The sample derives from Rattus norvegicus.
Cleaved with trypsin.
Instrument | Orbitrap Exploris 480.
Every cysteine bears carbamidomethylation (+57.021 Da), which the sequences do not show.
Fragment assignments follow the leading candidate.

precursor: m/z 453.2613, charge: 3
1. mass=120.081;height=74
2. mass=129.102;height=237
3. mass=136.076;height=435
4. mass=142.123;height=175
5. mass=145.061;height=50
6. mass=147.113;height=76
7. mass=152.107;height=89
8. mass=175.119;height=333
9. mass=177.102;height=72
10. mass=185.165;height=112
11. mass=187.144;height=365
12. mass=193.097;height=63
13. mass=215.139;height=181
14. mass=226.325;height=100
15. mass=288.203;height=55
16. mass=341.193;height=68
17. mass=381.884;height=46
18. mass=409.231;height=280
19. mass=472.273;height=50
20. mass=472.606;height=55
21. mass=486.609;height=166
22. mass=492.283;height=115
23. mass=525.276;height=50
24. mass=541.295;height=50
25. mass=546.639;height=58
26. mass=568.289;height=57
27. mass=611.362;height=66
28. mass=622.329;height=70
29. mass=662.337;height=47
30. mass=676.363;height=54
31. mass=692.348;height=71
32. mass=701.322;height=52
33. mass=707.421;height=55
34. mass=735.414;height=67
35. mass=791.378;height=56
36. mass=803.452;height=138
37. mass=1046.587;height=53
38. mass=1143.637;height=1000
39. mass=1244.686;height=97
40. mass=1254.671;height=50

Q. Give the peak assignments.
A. 175.119 is y1 +R; 409.231 is y3 +PH; 803.452 is y7; 1143.637 is y10 +PSR; 381.884 is y10^3+; 1244.686 is y11 +T; 215.139 is b2 +LT; 187.144 is a2; 341.193 is internal PSR; 492.283 is internal PSPLP; 525.276 is internal PSRPS; 622.329 is internal PSRPSP

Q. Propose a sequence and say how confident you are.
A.
  LTPSRPSPLPHR (confidence 0.99)